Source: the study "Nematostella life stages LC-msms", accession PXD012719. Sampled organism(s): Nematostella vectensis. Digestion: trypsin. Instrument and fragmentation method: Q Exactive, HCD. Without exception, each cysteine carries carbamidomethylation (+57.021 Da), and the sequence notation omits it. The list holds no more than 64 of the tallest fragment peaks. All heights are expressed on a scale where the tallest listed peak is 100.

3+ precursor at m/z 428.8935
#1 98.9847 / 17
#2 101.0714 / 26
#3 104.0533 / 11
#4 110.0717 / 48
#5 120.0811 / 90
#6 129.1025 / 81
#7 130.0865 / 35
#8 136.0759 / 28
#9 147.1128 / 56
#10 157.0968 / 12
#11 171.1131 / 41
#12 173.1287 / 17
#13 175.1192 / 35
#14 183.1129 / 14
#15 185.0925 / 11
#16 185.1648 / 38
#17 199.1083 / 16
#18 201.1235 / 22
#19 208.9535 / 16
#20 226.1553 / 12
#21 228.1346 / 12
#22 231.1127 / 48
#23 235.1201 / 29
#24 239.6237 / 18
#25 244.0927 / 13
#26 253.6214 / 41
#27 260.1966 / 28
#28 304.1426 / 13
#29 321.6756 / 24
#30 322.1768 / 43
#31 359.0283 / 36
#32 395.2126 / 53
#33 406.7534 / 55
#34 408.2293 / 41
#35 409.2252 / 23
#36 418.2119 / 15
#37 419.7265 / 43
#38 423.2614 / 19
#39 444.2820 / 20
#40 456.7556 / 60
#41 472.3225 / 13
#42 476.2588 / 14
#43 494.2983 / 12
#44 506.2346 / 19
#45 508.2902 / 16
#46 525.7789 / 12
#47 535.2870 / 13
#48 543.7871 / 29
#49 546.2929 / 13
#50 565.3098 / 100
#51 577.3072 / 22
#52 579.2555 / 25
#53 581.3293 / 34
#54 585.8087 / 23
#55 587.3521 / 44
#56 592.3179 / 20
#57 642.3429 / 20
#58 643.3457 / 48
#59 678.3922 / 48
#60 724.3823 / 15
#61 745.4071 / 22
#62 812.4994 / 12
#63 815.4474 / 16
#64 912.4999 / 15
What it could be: {"TPSSPHLGVFSR": "99%"}
PTMs: none
Elemental formula: C57H89N17O17
Theoretical neutral mass: 1283.6622 Da
Bonds covered: 9 of 11
Protein match: TOG domain-containing protein (NEMVEDRAFT_v1g183698, A7RZB8)
Observed mass: 1283.659 Da
Order not shown by the fragments: F10-S11
Peak annotations:
mz,ion
565.3098,y5
120.0811,F immonium
456.7556,y8^2
395.2126,y11^3
110.0717,H immonium
678.3922,y6
171.1131,a2
408.2293,y7^2
175.1192,y1
543.7871,y10^2
409.2252,y3
592.3179,y11^2
506.2346,internal PSSPH
508.2902,y4
815.4474,y7
199.1083,b2
912.4999,y8
304.1426,b6^2